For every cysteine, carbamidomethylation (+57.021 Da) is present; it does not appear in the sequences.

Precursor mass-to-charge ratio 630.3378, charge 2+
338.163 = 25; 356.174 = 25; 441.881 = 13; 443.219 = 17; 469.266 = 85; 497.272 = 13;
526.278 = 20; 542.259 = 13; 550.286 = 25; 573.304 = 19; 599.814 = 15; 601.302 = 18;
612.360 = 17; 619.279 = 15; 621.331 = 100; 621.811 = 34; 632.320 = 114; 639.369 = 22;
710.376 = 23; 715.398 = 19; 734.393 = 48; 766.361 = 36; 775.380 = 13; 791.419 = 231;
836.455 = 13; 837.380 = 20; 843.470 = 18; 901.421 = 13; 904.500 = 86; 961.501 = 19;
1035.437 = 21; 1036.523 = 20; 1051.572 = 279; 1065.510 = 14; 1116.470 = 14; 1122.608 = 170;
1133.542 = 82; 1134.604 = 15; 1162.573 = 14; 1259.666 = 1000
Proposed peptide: HAFIGIAFNNR
Confidence in the match: 0.99
Also possible: n/a
Formula: C58H86N18O14
Precursor mass error: +3.1 ppm
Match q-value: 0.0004
Neutral mass: 1258.661 Da
Explained peaks:
mz,ion
734.393,y6
791.419,y7
904.500,y8
1051.572,y9
1122.608,y10
356.174,b3
526.278,b5
639.369,b6
338.163,b3-H2O
621.331,prec-H2O++
1259.666,prec

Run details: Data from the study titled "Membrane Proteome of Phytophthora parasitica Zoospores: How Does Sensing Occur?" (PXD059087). The sample originates from Phytophthora nicotianae. Recorded for this sample: material: zoospore flagella membrane fraction; time: zoospore stage; medium: V8 liquid medium, then 2% water agar for 7 days, zoospores released in water; extract: membrane-enriched (Mem-PER), SDS-PAGE gel band in-gel tryptic digest. Proteins were cut into peptides with trypsin. The measurements were made on timsTOF Pro.